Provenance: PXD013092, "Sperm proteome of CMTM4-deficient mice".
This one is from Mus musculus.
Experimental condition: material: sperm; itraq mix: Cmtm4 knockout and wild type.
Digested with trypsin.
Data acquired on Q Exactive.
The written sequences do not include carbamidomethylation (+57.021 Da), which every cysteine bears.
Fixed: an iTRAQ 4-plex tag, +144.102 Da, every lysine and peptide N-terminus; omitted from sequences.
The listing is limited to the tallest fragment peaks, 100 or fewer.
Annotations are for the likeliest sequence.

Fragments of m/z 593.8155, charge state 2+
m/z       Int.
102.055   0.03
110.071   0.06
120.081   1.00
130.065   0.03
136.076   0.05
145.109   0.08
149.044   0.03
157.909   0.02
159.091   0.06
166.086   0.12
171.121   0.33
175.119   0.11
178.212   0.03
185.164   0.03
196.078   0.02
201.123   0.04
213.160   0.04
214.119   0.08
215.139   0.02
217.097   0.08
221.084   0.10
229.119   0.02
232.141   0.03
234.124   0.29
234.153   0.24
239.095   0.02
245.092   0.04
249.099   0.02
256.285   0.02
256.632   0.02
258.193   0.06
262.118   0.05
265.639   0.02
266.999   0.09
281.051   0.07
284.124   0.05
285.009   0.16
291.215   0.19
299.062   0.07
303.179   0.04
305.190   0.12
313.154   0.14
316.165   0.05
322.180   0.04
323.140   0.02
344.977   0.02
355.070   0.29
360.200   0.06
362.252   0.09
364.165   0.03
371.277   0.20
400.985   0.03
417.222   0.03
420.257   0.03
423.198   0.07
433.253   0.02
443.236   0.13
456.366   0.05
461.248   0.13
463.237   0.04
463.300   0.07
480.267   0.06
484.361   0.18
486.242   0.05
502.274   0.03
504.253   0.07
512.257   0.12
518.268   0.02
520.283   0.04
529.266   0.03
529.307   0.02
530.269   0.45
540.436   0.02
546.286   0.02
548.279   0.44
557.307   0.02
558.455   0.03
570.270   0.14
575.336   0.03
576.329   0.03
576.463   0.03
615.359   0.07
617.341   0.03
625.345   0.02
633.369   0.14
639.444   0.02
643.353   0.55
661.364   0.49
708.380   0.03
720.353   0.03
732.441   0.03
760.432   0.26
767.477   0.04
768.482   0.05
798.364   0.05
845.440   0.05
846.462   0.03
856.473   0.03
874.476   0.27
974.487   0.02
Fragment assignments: {"y1 +F": 166.086, "y2 +F": 313.154, "b1 +S": 232.141, "b2 +A": 303.179, "b3 +G": 360.200, "b4 +T": 461.248, "b5 +S": 548.279, "b6 +L": 661.364, "b7 +V": 760.432, "b8 +N": 874.476, "b4-H2O": 443.236, "b5-H2O": 530.269, "b6-H2O": 643.353, "a4": 433.253, "a5": 520.283, "a6": 633.369, "a7": 732.441, "int(LV-CO)": 185.164, "int(SL)": 201.123, "int(LV)": 213.160, "int(VN)": 214.119, "int(NF-CO)": 234.124, "int(NF)": 262.118, "immonium F": 120.081, "intact tag": 145.109}
Peptide call: SAGTSLVNFF
Reliability: 99%
Also possible: none
Mods: only the fixed ones
Molecular formula: C52[13C]3H83N12[15N]O16
Theoretical neutral mass: 1185.6152 Da
Mass error: +1.1 ppm
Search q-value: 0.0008
Species: Mus musculus
Measured neutral mass: 1185.616 Da
Residues whose order the peaks leave open: none